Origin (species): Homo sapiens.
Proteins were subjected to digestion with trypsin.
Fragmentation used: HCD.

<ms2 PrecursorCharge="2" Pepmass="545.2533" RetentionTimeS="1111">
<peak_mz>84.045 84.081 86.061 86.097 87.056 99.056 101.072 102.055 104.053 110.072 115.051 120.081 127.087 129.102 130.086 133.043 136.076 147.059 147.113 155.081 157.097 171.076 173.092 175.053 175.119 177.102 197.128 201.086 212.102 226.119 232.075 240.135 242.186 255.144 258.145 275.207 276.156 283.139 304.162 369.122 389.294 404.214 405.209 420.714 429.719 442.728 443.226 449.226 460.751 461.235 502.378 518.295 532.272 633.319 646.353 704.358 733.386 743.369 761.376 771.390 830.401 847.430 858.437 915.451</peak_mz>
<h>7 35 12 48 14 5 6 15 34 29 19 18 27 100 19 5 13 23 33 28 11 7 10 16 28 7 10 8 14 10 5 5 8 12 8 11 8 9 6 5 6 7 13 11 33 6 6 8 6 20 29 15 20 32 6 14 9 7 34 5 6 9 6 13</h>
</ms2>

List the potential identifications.
(+43.01)-MGPGATAGGAEK
Probability correct: 99%

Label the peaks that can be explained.
y1-H2O at 129.102 | imm K-NH3 at 84.081 | imm M at 104.053 | y9 at 761.376 | y10++ at 429.719 | y1 at 147.113 | y7 at 633.319 | a1 at 147.059 | y6 at 532.272 | y5 at 461.235 | y1-NH3 at 130.086 | b1 at 175.053 | imm E at 102.055 | int(GPG) at 212.102 | y8 at 704.358 | y11 at 915.451 | y10-H2O++ at 420.714 | int(PGA) at 226.119 | int(GPGA) at 283.139 | y2-H2O at 258.145 | y2 at 276.156 | y11-H2O++ at 449.226 | imm E-H2O at 84.045 | y4 at 404.214 | y9-H2O at 743.369 | y10 at 858.437 | y5-H2O at 443.226 | b2 at 232.075